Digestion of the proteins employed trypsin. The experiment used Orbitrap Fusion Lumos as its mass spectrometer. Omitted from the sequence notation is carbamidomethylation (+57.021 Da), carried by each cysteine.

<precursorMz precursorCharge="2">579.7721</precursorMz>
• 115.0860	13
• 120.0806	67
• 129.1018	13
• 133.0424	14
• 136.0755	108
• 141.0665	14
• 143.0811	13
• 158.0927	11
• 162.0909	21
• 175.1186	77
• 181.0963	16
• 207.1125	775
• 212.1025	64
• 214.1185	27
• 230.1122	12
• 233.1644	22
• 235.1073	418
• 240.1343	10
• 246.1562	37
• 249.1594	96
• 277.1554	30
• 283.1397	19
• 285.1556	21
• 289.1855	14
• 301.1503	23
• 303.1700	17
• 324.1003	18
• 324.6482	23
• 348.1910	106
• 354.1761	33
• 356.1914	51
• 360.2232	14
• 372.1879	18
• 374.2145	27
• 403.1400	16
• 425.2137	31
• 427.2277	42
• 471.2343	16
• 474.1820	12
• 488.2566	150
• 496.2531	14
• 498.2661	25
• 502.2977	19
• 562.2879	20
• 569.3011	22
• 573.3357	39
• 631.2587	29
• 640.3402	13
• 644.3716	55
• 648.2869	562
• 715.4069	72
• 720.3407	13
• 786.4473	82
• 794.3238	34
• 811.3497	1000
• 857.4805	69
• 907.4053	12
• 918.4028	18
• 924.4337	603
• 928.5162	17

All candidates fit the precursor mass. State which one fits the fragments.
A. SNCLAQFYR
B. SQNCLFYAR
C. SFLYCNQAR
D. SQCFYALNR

C (SFLYCNQAR). b and y ions matched in the spectrum: 1 for A, 2 for B, 10 for C and 1 for D.

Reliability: near certain
Peaks accounted for: immonium F = 120.08, immonium C(cam) = 133.04, immonium Y = 136.08, y1-17 = 158.09, y1 = 175.12, a2 = 207.11, b2 = 235.11, y2 = 246.16, internal LY-28 = 249.16, internal LY = 277.16, internal YC = 324.10, y5^2 = 324.65, b3 = 348.19, y3 = 374.21, internal CNQ = 403.14, y4-17 = 471.23, y4 = 488.26, y5-17 = 631.26, y5 = 648.29, y6-17 = 794.32, y6 = 811.35, y7-17 = 907.41, y7 = 924.43